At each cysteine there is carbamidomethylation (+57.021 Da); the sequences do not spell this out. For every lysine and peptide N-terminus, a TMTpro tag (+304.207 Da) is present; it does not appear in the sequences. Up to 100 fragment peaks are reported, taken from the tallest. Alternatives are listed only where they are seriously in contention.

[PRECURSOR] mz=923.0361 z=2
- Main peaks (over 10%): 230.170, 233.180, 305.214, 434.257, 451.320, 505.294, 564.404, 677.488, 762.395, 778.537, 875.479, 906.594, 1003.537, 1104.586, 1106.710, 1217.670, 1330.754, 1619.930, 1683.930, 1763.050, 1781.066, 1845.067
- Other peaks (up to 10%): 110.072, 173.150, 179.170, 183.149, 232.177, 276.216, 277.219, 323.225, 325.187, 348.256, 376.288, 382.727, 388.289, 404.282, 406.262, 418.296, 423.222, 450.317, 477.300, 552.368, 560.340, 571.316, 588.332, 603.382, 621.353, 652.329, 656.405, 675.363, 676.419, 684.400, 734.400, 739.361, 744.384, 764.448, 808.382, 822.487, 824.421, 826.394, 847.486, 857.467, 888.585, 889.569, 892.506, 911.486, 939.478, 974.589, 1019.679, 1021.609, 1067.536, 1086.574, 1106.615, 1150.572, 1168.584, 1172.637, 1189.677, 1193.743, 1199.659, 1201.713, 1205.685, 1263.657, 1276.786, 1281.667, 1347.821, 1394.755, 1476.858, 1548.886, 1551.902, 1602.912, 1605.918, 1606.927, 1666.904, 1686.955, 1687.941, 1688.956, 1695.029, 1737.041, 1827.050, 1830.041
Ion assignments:
451.320 → y1
564.404 → y2
677.488 → y3
778.537 → y4
906.594 → y5
1019.679 → y6
1106.710 → y7
1193.743 → y8
434.257 → b1
505.294 → b2
652.329 → b3
739.361 → b4
826.394 → b5
939.478 → b6
1067.536 → b7
1168.584 → b8
1281.667 → b9
1394.755 → b10
888.585 → y5-18
889.569 → y5-17
1276.786 → y9-64
1347.821 → y10-64
588.332 → b3-64
675.363 → b4-64
762.395 → b5-64
808.382 → b5-18
875.479 → b6-64
1003.537 → b7-64
1104.586 → b8-64
1150.572 → b8-18
1217.670 → b9-64
1263.657 → b9-18
1330.754 → b10-64
406.262 → a1
477.300 → a2
911.486 → a6
1845.067 → prec
305.214 → intact tag
Peptide matches:
* EAM[+15.9949]SSLQTLLK: confident
Precursor mass error: +0.1 ppm; Matched intensity: 49%; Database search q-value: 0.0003; Protein's organism: Python bivittatus; Observed mass: 1844.058 Da

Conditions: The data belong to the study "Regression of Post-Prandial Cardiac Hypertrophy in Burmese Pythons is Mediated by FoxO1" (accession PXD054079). The sample was obtained from Python bivittatus. The protein sample was treated with trypsin for digestion. Run on Q Exactive HF-X. These are deconvoluted peaks, so an ion of higher charge, the precursor included, can appear at its 1+ m/z.